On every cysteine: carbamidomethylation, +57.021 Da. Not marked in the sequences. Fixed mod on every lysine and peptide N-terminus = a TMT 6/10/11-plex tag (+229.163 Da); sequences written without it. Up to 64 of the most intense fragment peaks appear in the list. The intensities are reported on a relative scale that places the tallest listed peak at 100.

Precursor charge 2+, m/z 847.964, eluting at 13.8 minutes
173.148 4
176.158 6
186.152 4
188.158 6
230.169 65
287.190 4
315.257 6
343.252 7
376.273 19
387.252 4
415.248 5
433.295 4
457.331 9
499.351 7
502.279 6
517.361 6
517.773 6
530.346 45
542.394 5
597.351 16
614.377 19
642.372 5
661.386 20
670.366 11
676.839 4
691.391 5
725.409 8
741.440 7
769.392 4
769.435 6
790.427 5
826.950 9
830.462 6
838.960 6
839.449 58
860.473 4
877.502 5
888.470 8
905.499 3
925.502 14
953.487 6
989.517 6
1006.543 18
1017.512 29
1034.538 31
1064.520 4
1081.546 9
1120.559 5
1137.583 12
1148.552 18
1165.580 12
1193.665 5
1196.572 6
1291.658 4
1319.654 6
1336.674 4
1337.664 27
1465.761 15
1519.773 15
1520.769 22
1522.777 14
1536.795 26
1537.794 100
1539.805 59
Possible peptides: {"IRDQYEMPGK": "99%"}
Chemical formula: C69[13C]8H125N17[15N]2O21S; Calculated mass: 1693.9227 Da; Intensity explained: 52%; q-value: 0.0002; Residues the ladder does not order: none
Peak annotations:
ion	m/z
y1 +K	376.273
y2 +G	433.295
y3 +P	530.346
y4 +M	661.386
y5 +E	790.427
y6 +Y	953.487
y7 +Q	1081.546
y8 +D	1196.572
y9(2+) +R	676.839
b1 +I	343.252
b2 +R	499.351
b3 +D	614.377
b5 +QY	905.499
b6 +E	1034.538
b6(2+)	517.773
b7 +M	1165.580
b9 +PG	1319.654
y7-NH3	1064.520
b3-NH3	597.351
b4-NH3	725.409
b5-NH3	888.470
b6-NH3	1017.512
b7-NH3	1148.552
a1	315.257
a5	877.502
a6	1006.543
a7	1137.583
a9	1291.658
parent-H2O(2+)	838.960
parent-NH3(2+)	839.449
cleaved tag	230.169

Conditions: Cleavage enzyme: trypsin. The spectra were recorded with HCD fragmentation.